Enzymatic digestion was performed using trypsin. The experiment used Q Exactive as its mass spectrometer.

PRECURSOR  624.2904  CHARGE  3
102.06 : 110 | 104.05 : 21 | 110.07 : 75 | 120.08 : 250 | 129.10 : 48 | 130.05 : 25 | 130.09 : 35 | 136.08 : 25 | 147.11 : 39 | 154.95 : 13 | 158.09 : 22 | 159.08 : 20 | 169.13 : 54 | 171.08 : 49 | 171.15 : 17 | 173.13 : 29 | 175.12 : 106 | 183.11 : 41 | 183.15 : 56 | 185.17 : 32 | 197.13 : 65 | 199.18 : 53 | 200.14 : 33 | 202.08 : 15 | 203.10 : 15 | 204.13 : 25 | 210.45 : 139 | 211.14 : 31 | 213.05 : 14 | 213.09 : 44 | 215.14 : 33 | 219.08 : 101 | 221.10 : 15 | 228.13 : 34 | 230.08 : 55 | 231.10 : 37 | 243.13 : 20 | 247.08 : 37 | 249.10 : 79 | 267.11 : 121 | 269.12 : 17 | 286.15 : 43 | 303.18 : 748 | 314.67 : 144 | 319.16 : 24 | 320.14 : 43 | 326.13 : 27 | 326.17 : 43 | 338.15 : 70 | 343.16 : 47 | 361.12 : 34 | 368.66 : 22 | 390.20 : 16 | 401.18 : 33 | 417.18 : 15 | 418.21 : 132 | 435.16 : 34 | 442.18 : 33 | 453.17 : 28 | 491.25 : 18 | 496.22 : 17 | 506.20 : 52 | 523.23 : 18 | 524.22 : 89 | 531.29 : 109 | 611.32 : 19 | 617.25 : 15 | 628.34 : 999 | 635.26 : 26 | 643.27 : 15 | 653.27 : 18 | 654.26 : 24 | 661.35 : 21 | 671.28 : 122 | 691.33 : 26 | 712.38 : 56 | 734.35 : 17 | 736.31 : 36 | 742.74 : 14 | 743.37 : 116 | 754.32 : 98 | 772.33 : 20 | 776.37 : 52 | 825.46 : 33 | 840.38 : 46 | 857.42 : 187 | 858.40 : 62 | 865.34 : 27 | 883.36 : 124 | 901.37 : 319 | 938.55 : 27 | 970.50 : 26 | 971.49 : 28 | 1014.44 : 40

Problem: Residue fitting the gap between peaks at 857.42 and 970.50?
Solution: They sit 113.08 apart, and that matches leucine or isoleucine (L/I) (residue mass 113.08).

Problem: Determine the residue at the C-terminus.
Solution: The residue is arginine (R).

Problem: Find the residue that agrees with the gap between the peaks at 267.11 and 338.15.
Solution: Subtraction gives 71.04, which matches the residue mass of alanine (A) (71.04).

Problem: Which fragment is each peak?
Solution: a1 at 102.06, Imm-H at 110.07, Imm-F at 120.08, y1-NH3 at 158.09, y1 at 175.12, PI-CO internal at 183.15, LN-CO internal at 200.14, ND-CO internal at 202.08, TE-CO internal at 203.10, PI internal at 211.14, DP internal at 213.09, EL-CO internal at 215.14, LN internal at 228.13, ND internal at 230.08, TE internal at 231.10, EL internal at 243.13, b2-H2O at 249.10, b2 at 267.11, y2-NH3 at 286.15, y2 at 303.18, y5++ at 314.67, b3-H2O at 320.14, DPI internal at 326.17, b3 at 338.15, LND internal at 343.16, y3 at 418.21, b4-H2O at 435.16, b8-H2O++ at 442.18, b4 at 453.17, FTEL internal at 491.25, b5-H2O at 506.20, b5 at 524.22, y4 at 531.29, y5-NH3 at 611.32, y5 at 628.34, b6-H2O at 653.27, b6 at 671.28, y6 at 743.37, b7-H2O at 754.32, b7 at 772.33, y7-NH3 at 840.38, y7 at 857.42, b8-H2O at 883.36, b8 at 901.37, y8 at 970.50, y8 isotope at 971.49

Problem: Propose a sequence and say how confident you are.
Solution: EHAN(deam)AFTELNDPIDQR
Confidence: 99%

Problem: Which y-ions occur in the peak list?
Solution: y1, y2, y3, y4, y5, y6, y7 and y8.

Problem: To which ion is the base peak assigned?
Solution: m/z 628.34 is assigned as y5, that is, the last 5 residues (PIDQR), charge 1+.